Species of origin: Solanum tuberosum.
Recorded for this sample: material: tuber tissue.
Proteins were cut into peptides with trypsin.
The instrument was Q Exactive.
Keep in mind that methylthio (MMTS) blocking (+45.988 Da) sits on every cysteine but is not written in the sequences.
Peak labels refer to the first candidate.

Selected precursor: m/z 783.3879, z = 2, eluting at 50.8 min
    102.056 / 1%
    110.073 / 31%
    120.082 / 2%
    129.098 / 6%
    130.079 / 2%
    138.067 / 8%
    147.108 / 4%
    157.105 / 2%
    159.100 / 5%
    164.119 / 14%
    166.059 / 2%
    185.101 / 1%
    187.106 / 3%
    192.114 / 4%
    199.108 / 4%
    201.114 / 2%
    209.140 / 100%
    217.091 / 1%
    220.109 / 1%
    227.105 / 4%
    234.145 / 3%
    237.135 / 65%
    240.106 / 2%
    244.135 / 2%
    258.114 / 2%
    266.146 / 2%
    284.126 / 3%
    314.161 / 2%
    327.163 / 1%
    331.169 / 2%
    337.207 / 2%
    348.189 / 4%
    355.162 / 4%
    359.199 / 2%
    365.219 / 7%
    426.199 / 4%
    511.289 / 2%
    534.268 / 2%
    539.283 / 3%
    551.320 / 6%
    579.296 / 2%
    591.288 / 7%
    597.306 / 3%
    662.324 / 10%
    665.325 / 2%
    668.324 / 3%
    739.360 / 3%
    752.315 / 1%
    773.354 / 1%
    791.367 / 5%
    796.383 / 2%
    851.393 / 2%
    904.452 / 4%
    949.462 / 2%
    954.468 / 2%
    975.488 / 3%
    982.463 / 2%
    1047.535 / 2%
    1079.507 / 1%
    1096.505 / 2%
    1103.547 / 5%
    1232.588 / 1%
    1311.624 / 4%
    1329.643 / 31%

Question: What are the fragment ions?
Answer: {"234.145": "y2+ +SK", "348.189": "y3+ +N", "534.268": "y4+ +W", "791.367": "y7+ +EAG", "1103.547": "y11+", "1232.588": "y12+ +E", "1329.643": "y13+ +P", "665.325": "y13++", "237.135": "b2+ +HV", "591.288": "b6+", "662.324": "b7+ +A", "904.452": "b9+ +LE", "975.488": "b10+ +A", "773.354": "y7-H2O+", "1311.624": "y13-H2O+", "209.140": "a2+", "284.126": "internal PEG", "355.162": "internal PEGA", "426.199": "internal PEGAA", "539.283": "internal PEGAAL", "102.056": "imm. E", "110.073": "imm. H"}

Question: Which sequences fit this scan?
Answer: HVPEGAALEAGWNSK (99%)

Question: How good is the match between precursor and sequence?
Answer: The expected m/z is 783.3890, making the error -1.4 ppm.

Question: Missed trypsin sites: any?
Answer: No missed cleavages.

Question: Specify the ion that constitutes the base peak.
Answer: You are looking at a2+ at m/z 209.140, which corresponds to the first 2 residues (HV), charge 1+, minus CO.

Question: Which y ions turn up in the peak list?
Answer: y2, y3, y4, y7, y11, y12 and y13.